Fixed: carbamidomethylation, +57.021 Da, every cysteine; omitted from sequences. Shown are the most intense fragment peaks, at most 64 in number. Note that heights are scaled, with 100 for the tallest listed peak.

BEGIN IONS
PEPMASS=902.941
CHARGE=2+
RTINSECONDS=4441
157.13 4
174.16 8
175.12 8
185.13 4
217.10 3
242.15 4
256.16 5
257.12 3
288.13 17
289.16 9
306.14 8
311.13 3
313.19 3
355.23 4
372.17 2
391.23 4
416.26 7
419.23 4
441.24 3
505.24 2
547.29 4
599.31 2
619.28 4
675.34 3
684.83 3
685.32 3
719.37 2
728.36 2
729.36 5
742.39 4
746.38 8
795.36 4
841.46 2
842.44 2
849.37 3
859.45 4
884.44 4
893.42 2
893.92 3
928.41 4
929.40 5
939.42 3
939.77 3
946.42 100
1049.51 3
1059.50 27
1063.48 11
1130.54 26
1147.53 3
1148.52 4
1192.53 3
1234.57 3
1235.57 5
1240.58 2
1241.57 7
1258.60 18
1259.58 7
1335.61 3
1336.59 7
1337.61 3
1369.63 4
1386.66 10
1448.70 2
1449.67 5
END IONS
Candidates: {"FSALQQALPTENTDNR": "99%"}
Modifications: none | Formula: C76H121N23O28 | Bonds covered: 11 of 15 | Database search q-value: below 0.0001 | Measured neutral mass: 1803.867 Da
Fragment matches: 157.13 = int. AL-CO; 175.12 = y1; 185.13 = int. AL; 217.10 = b2-H2O; 242.15 = int. LQ; 257.12 = int. QQ; 288.13 = b3-H2O; 289.16 = y2; 306.14 = b3; 313.19 = int. ALQ; 391.23 = a4; 419.23 = b4; 441.24 = int. ALQQ; 505.24 = y4; 547.29 = b5; 619.28 = y5; 675.34 = b6; 684.83 = y12-H2O++; 685.32 = y12-NH3++; 728.36 = b7-H2O; 729.36 = b7-NH3; 746.38 = b7; 841.46 = b8-H2O; 842.44 = b8-NH3; 849.37 = y7; 859.45 = b8; 928.41 = y8-H2O; 929.40 = y8-NH3; 946.42 = y8; 1059.50 = y9; 1130.54 = y10; 1240.58 = y11-H2O; 1241.57 = y11-NH3; 1258.60 = y11; 1369.63 = y12-NH3; 1386.66 = y12

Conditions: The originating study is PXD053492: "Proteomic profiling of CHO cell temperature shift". Organism: Cricetulus griseus. Cells were lysed in RIPA buffer with sonication, then digested with trypsin by semi-automated SP3. Peptides were separated by nano C18 reversed-phase LC with a 150 min gradient and analysed by Orbitrap DDA (top 20 HCD) in positive mode. Recorded for this sample: strain: CHO-K1 (monoclonal antibody producing); material: cells; medium: SFM-II; treatment: temperature shift to 31 °C. Digestion protease: trypsin. These are HCD spectra acquired on Orbitrap Eclipse.